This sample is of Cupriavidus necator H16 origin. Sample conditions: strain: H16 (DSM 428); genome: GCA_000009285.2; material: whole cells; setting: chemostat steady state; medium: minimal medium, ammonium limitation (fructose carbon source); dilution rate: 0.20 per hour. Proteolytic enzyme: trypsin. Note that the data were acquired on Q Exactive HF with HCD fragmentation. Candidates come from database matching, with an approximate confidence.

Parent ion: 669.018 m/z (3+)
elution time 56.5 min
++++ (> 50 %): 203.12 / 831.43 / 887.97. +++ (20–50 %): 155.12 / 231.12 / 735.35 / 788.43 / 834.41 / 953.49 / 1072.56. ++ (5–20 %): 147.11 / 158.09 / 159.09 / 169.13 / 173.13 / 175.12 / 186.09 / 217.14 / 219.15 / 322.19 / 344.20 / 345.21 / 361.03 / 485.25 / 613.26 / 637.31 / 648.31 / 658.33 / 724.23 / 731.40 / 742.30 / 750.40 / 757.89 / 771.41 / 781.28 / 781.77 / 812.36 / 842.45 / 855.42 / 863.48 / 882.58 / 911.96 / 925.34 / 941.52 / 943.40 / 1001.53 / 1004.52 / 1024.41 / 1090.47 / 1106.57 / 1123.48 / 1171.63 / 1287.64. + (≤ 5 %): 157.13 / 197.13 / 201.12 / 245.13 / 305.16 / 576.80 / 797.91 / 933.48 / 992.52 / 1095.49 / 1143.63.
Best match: VMLFARPADAVVSYYFR
Confidence in the match: near certain
Molecular formula: C95H141N23O23S; Backbone bonds with an ion: 13 of 16; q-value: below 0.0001; From protein: RsmB/NOP family class I SAM-dependent RNA methyltransferase (sun1, Q0K7A5); Residues: 62-78; Protein's organism: Cupriavidus necator; Observed mass: 2004.032 Da; Order not fixed by the main ion series: A5-R6, P7-D9
Peak labels:
158.09	y1-NH3
175.12	y1
203.12	a2
231.12	b2
305.16	y2-NH3
322.19	y2
344.20	b3
485.25	y3
648.31	y4
735.35	y5
757.89	y13 2+
831.43	y14 2+
834.41	y6
887.97	y15 2+
933.48	y7
953.49	y16 2+
1001.53	b9
1004.52	y8
1072.56	b10
1143.63	a11
1171.63	b11
1287.64	y11